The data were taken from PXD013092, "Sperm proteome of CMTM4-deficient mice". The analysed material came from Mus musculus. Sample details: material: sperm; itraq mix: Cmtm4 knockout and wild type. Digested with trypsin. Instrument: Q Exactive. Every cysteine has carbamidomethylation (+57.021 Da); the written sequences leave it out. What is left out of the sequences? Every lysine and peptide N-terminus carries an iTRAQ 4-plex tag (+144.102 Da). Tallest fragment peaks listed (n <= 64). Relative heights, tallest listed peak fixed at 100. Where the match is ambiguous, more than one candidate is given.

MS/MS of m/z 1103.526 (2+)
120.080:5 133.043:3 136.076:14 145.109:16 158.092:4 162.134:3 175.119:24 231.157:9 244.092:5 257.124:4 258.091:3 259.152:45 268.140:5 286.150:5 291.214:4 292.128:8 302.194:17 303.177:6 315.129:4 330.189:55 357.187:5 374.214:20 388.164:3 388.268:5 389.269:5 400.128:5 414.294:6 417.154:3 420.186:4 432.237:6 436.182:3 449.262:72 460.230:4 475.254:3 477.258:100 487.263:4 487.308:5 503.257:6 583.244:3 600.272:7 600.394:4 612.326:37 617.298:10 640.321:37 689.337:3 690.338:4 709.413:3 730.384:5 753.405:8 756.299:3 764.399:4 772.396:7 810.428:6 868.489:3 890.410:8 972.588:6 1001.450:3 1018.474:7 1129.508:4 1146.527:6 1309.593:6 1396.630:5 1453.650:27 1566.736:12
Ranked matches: {"NAFYIGSYQQCINEAQR": 0.99}
Molecular formula: C93[13C]3H144N27[15N]O30S
Matched intensity: 87%
Source protein: Coatomer subunit epsilon (Cope, O89079)
Protein positions: 24-40
Precursor neutral mass: 2205.037 Da
Order not fixed by the main ion series: none
Peaks accounted for:
477.258  b3
449.262  a3
330.189  b2
259.152  b1
640.321  b4
612.326  a4
1453.650  y12
175.119  y1
374.214  y3
302.194  a2
145.109  tag ion
136.076  immonium Y
1566.736  y13
617.298  y5
231.157  a1
890.410  y7
292.128  int. YQ
753.405  b5
1018.474  y8
600.272  y5-NH3
810.428  b6
1309.593  y10
503.257  y4
1146.527  y9
303.177  y2
730.384  y6
1396.630  y11
244.092  int. NE
120.080  immonium F
357.187  y3-NH3
286.150  y2-NH3
158.092  y1-NH3
420.186  int. YQQ
257.124  int. QQ
315.129  int. NEA
460.230  b3-NH3
1129.508  y9-NH3
388.164  int. CIN
436.182  int. GSYQ
133.043  immonium C(cam)
1001.450  y8-NH3
417.154  int. QQC